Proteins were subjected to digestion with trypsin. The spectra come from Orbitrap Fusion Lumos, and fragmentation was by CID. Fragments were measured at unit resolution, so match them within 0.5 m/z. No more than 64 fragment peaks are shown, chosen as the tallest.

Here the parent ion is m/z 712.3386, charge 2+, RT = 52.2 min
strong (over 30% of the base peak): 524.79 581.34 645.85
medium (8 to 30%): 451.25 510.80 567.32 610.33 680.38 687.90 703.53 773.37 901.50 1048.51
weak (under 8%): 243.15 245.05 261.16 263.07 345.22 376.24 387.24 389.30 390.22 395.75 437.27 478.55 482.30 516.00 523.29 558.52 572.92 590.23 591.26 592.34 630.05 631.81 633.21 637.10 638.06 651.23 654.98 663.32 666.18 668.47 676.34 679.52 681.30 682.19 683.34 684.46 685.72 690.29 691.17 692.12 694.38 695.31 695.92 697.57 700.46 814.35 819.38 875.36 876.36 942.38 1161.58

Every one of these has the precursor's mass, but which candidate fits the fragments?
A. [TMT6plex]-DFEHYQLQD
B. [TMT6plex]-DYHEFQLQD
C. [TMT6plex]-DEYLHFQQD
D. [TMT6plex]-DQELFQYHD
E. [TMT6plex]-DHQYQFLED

Answer: E
How many b and y ions does each candidate match? 5 for A, 5 for B, 5 for C, 2 for D and 18 for E.

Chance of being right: 99%
Identified fragments: 245.05 y(2)-H2O, 263.07 y(2), 376.24 y(3), 451.25 b(5)^2, 482.30 b(2), 523.29 y(4), 524.79 b(6)^2, 581.34 b(7)^2, 610.33 b(3), 633.21 y(5)-H2O, 645.85 b(8)^2, 651.23 y(5), 703.53 precursor-H2O^2, 773.37 b(4), 814.35 y(6), 901.50 b(5), 1048.51 b(6), 1161.58 b(7)